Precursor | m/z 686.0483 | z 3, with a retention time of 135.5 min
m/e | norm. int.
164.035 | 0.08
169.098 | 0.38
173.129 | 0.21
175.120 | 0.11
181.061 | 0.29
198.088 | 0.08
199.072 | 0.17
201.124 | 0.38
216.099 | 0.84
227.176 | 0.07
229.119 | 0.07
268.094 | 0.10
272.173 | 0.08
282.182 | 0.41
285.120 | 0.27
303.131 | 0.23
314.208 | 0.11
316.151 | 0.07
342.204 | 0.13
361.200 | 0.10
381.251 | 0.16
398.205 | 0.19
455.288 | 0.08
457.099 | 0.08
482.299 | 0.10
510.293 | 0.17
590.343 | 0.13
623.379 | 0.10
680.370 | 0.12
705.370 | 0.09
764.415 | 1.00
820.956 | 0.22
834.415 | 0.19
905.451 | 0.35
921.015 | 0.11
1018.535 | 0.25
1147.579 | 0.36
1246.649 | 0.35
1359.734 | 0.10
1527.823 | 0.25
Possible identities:
* SQSLLPAIVELAEDTKWR (confidence 99%)
Elemental formula: C92H150N24O29; Calculated mass: 2055.1001 Da; Mass error: +11.2 ppm; Cleavages seen: 14 of 17; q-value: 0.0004; Protein match: Phosphatase PP2A regulatory subunit A/Splicing factor 3B subunit 1-like HEAT repeat domain-containing protein (NEMVEDRAFT_v1g237453, A7SRI7); Neutral mass: 2055.123 Da; Residues the ladder does not order: S1-Q2, P6-A7, T15-K16
Explained peaks: 169.098 internal-PA; 173.129 internal-SL-CO; 175.120 y1; 198.088 b2-H2O; 199.072 b2-NH3; 201.124 internal-SL; 216.099 b2; 227.176 internal-LL; 229.119 internal-VE; 282.182 internal-LPA; 285.120 b3-H2O; 303.131 b3; 314.208 internal-SLL; 342.204 internal-IVE; 361.200 y2; 381.251 internal-PAIV; 398.205 b4-H2O; 455.288 internal-IVEL; 510.293 internal-PAIVE; 590.343 y4; 623.379 internal-PAIVEL; 680.370 y11^2; 705.370 y5; 764.415 y13^2; 820.956 y14^2; 834.415 y6; 905.451 y7; 921.015 y16^2; 1018.535 y8; 1147.579 y9; 1246.649 y10; 1359.734 y11; 1527.823 y13

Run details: The sample was sourced from Nematostella vectensis. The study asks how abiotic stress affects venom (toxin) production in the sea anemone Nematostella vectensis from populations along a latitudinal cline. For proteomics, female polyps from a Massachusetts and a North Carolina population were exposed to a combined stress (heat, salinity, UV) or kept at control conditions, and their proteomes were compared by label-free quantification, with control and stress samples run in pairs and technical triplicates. Experimental condition: material: whole polyps (3 females pooled); strain: North Carolina population; treatment: control (20 °C, normal conditions). Peptides were generated by digestion with trypsin. The peptide ions were fragmented by HCD; the mass spectrometer was Q Exactive.